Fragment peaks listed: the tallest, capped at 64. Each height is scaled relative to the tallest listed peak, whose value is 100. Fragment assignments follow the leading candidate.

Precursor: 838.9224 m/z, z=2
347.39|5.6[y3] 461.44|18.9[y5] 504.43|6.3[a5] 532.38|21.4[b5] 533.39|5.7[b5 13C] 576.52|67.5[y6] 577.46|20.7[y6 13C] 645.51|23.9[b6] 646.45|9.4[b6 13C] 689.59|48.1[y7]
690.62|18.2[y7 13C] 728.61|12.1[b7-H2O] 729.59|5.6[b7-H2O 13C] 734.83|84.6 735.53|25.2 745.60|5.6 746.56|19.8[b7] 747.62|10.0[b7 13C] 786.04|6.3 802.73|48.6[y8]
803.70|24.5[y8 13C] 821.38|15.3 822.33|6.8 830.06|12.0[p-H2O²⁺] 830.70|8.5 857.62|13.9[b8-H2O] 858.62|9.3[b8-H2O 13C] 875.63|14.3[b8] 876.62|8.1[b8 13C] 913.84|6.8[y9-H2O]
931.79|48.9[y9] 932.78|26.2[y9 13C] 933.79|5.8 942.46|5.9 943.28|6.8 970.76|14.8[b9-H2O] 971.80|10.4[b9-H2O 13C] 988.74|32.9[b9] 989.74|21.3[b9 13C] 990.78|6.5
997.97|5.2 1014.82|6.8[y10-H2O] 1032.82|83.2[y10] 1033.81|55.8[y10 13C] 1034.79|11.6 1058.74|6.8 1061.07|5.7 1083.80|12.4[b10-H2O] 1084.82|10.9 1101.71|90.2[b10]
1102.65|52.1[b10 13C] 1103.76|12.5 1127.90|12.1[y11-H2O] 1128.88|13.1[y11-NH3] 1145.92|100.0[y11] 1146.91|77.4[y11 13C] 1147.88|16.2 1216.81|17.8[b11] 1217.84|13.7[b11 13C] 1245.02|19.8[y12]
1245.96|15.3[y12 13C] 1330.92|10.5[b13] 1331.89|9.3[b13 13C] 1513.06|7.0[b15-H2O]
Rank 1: GEDMVLTELLDGGSLK
Match confidence: 99%
Mods: none; Order taken from the database: G1-M4, S14-K16

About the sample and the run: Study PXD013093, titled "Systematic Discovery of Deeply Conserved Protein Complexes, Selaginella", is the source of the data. Sample: Selaginella moellendorffii. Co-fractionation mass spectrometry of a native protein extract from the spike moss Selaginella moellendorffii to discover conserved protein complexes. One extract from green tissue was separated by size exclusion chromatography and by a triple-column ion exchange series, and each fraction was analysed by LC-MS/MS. Conditions of this sample: run type: fraction series; material: green tissue; extract: native protein extract, size exclusion chromatography; fraction: SEC fraction 26. Peptides were generated by digestion with trypsin. Instrument: Orbitrap Fusion Lumos. Expect fragment mass errors of up to 0.5 m/z.